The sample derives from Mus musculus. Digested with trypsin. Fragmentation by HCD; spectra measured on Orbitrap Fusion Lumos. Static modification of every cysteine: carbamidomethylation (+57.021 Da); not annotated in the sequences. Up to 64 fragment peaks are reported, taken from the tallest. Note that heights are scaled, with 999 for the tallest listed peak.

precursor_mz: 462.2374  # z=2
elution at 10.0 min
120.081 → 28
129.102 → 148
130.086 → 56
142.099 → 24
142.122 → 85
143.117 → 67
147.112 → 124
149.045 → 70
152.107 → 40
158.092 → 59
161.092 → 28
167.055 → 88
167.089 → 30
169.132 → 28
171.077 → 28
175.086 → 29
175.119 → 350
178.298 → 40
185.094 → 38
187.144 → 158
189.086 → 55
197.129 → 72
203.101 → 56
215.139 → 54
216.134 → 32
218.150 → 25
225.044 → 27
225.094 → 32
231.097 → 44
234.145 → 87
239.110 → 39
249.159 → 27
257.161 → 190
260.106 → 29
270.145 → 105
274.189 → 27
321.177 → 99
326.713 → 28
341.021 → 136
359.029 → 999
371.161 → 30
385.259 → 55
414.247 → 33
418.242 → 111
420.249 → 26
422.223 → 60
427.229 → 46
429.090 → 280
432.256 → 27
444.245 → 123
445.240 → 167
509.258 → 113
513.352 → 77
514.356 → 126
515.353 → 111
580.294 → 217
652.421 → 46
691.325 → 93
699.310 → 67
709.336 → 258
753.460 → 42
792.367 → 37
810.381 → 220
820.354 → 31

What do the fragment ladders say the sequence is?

Precursor record: m/z 462.2374 | charge 2+ | neutral mass 922.460 Da.

y ladder (C-terminus first), start = water + proton (19.018):
y1 147.112: +128.094 = K
y2 234.145: +87.033 = S
y3 321.177: +87.032 = S
y4 422.223: +101.046 = T
y5 509.258: +87.035 = S
y6 580.294: +71.036 = A
y7 709.336: +129.042 = E
y8 810.381: +101.045 = T
Interval from the last y ion to the full peptide (MH+): 113.09 = L/I

The matched peptide is LTEASTSSK, calculated mass 922.461 Da. The mass differences alone cannot distinguish L from I.

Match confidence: very strong, 99%
Matched peaks:
ion	m/z
y1-H2O	129.102
y1-NH3	130.086
y1	147.112
a2	187.144
b2-H2O	197.129
y4-NH3²⁺	203.101
b2	215.139
y2-H2O	216.134
y2	234.145
y3	321.177
y4	422.223
y5	509.258
y6	580.294
y7-H2O	691.325
y7	709.336
y8-H2O	792.367
y8	810.381